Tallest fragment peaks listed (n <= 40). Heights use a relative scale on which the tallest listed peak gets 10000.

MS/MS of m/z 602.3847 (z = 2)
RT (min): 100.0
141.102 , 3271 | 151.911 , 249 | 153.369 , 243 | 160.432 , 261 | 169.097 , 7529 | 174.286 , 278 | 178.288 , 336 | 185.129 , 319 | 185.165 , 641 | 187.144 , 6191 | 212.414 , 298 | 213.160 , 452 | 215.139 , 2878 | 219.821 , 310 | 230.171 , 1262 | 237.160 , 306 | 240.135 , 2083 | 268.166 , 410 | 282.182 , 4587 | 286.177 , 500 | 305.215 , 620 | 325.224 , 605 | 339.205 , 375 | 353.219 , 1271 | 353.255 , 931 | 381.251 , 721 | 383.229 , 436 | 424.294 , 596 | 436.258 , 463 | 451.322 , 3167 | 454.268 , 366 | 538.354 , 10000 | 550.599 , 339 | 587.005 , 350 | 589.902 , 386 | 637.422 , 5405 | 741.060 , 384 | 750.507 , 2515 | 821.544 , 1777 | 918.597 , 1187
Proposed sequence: TIAPALVSK(tmtpro) (0.99)
Elemental formula: C49[13C]7H99N11[15N]2O15
Explained intensity: 88%
Cleavages seen: 7 of 8
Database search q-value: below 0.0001
Precursor neutral mass: 1202.755 Da
Stretches of unproven order: T1-I2
Labelled peaks:
141.102 , 3271 = internal AP-CO | 151.911 , 249 = n/a | 153.369 , 243 = n/a | 160.432 , 261 = n/a | 169.097 , 7529 = internal AP | 174.286 , 278 = n/a | 178.288 , 336 = n/a | 185.129 , 319 = internal IA | 185.165 , 641 = internal LV-CO | 187.144 , 6191 = a2 | 212.414 , 298 = n/a | 213.160 , 452 = internal LV | 215.139 , 2878 = b2 | 219.821 , 310 = n/a | 230.171 , 1262 = n/a | 237.160 , 306 = n/a | 240.135 , 2083 = internal APA | 268.166 , 410 = b3-H2O | 282.182 , 4587 = internal IAP | 286.177 , 500 = b3 | 305.215 , 620 = cleaved tag | 325.224 , 605 = n/a | 339.205 , 375 = n/a | 353.219 , 1271 = internal IAPA | 353.255 , 931 = n/a | 381.251 , 721 = internal PALV | 383.229 , 436 = b4 | 424.294 , 596 = n/a | 436.258 , 463 = b5-H2O | 451.322 , 3167 = y1 | 454.268 , 366 = b5 | 538.354 , 10000 = y2 | 550.599 , 339 = n/a | 587.005 , 350 = n/a | 589.902 , 386 = n/a | 637.422 , 5405 = y3 | 741.060 , 384 = n/a | 750.507 , 2515 = y4 | 821.544 , 1777 = y5 | 918.597 , 1187 = y6

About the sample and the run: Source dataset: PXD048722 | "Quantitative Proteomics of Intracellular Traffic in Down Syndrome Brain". Sample: Mus musculus. Conditions of this sample: strain: Ts65Dn x B6C3F1 offspring; material: cerebral cortex synaptic fraction; extract: Triton-insoluble synaptic fraction. Digested with trypsin. Instrument of acquisition: Orbitrap Fusion.